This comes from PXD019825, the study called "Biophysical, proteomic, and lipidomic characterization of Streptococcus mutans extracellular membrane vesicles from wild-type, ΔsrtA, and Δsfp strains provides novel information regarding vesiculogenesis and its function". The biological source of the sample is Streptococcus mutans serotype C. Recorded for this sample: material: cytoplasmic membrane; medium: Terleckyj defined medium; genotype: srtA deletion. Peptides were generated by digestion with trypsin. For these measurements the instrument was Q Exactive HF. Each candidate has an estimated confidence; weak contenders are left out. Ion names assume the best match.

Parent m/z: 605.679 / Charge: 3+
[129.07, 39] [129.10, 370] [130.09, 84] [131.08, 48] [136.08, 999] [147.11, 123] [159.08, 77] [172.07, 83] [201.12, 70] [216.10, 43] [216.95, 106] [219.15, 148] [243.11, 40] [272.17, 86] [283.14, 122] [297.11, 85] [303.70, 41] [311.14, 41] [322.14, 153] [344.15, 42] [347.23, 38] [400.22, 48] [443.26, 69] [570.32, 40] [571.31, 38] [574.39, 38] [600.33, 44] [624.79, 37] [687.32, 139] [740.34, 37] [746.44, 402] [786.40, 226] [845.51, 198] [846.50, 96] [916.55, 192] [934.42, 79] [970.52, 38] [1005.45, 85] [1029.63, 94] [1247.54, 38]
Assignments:
| m/z | ion |
|---|---|
| 147.11 | y1 |
| 347.23 | y3 |
| 574.39 | y5 |
| 746.44 | y7 |
| 845.51 | y8 |
| 916.55 | y9 |
| 1029.63 | y10 |
| 216.10 | b2 |
| 443.26 | b4 |
| 687.32 | b6 |
| 786.40 | b7 |
| 970.52 | b9 |
| 129.10 | y1-H2O |
| 130.09 | y1-NH3 |
| 344.15 | internal VED |
| 400.22 | internal VGDK |
Proposed sequence: TNKVEDVLAVGDKVTVK
Probability: 99%
Elemental formula: C79H139N21O27 | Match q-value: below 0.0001 | From protein: Polyribonucleotide nucleotidyltransferase (pnp, Q8DWB2) | Protein positions: 662-678 | Organism: Streptococcus mutans | Neutral mass: 1814.015 Da | Order taken from the database: T1-N2, K3-V4, E5-D6, G11-D12, K13-V14, T15-V16